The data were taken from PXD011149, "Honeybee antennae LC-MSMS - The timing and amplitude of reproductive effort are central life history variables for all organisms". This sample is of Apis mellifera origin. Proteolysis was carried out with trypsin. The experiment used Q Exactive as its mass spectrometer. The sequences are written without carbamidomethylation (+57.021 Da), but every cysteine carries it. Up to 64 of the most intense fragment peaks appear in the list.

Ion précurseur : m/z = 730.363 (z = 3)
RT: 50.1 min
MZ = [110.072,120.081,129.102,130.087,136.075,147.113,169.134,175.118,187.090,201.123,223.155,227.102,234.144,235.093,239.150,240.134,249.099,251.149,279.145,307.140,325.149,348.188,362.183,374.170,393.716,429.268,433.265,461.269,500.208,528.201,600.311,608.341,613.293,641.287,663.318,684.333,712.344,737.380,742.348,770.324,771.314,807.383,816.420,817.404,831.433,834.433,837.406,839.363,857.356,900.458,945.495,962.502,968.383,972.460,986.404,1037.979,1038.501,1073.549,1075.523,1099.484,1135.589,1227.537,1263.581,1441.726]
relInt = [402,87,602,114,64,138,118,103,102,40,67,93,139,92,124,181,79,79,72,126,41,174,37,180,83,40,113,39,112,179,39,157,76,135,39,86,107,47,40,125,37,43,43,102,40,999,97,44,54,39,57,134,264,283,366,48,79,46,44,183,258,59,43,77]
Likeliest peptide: MMQHIESEIQKPEFINSK, near certain, 99%
Chemical formula: C95H153N25O30S2 | Theoretical neutral mass: 2188.0657 Da | Bond coverage: 15 of 17 | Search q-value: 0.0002 | Order not fixed by the main ion series: M1-Q3
Peak labels: {"110.072": "H immonium", "120.081": "F immonium", "129.102": "y1-H2O", "130.087": "y1-NH3", "147.113": "y1", "223.155": "int. HI-CO", "227.102": "int. PE", "234.144": "y2", "235.093": "a2", "251.149": "int. HI", "348.188": "y3", "374.170": "int. PEF", "461.269": "y4", "500.208": "a4", "528.201": "b4", "600.311": "y15^3", "608.341": "y5", "613.293": "a5", "641.287": "b5", "737.380": "y6", "770.324": "b6", "816.420": "y7-H2O", "817.404": "y7-NH3", "831.433": "y14^2", "834.433": "y7", "839.363": "b7-H2O", "857.356": "b7", "945.495": "y8-NH3", "968.383": "b8-H2O", "986.404": "b8", "1073.549": "y9-NH3", "1099.484": "b9", "1227.537": "b10"}